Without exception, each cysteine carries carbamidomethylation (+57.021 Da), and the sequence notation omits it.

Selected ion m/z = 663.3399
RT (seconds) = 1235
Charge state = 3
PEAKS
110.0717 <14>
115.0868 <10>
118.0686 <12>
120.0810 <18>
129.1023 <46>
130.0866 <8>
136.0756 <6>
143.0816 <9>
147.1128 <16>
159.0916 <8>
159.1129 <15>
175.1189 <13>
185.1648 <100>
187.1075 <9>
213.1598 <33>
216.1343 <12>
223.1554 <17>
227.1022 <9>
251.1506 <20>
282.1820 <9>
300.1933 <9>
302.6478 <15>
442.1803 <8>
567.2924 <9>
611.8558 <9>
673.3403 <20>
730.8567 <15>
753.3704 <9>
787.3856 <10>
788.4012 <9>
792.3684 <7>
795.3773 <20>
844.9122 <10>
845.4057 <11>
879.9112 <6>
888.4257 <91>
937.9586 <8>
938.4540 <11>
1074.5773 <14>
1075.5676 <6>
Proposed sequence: LVSVEDVAREHWATYGR [secure, 99%]
Calculated mass: 1986.9912 Da | Precursor mass error: +3.4 ppm | Intensity explained: 62% | Bonds covered: 9 of 16 | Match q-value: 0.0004 | Species: Brachypodium distachyon | Neutral mass: 1986.998 Da
Explained peaks: 175.1189 y1; 567.2924 y5; 753.3704 y6; 673.3403 y11++; 730.8567 y12++; 795.3773 y13++; 844.9122 y14++; 888.4257 y15++; 937.9586 y16++; 213.1598 b2; 300.1933 b3; 879.9112 y15-NH3++; 282.1820 b3-H2O; 788.4012 b14-H2O++; 185.1648 a2; 159.1129 int VS-CO; 187.1075 int VS; 110.0717 imm. H; 136.0756 imm. Y; 159.0916 imm. W; 938.4540 y16++ M+1

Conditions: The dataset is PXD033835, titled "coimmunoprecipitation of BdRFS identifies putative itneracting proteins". The sample derives from Brachypodium distachyon. The study looks for proteins that interact with the Brachypodium distachyon Regulator of Stress and Flowering protein (BdRFS) in healthy leaf tissue. An N-terminally His-SUMO-tagged BdRFS, truncated by its first 45 residues to make it soluble, was used as bait for co-immunoprecipitation, and the eluted proteins were identified by LC-MS/MS. Recorded for this sample: material: leaf; health: healthy; extract: co-immunoprecipitation eluate, in-gel trypsin digest. Peptides were produced with trypsin as the protease. Instrument: Q Exactive HF (fragmentation by HCD).